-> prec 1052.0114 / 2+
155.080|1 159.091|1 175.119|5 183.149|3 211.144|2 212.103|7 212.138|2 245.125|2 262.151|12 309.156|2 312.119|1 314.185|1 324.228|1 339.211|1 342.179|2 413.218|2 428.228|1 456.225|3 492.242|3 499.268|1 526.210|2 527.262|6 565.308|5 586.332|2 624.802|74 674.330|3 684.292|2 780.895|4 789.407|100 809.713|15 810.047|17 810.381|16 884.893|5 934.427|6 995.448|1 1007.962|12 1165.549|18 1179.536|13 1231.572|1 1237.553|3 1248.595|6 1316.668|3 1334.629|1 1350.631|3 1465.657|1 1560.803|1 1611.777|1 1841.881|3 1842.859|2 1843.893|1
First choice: (pyro)-QAEVDPILWYRQETESR
Certainty: 90%
Molecular formula: C93H139N25O31 | Explained intensity: 36% | Cleavages seen: 5 of 16 | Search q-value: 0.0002 | Precursor neutral mass: 2102.008 Da | Order not shown by the fragments: Q1-E3, V4-D5, P6-E13, T14-E15
Peak annotations: 155.080 a2, 159.091 W immonium, 175.119 y1, 245.125 y2-NH3, 262.151 y2, 312.119 b3, 324.228 internal PIL, 492.242 y4, 526.210 b5, 780.895 y12-NH3++, 789.407 y12++, 1237.553 y9-NH3, 1611.777 b13, 1841.881 b15

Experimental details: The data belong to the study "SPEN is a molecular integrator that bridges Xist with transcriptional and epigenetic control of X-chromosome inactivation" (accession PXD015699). The sample was taken from Mus musculus. Recorded for this sample: material: nuclear extract; extract: GFP-trap immunoprecipitate. The sample was digested using trypsin. Instrument and fragmentation method: Q Exactive HF-X, HCD.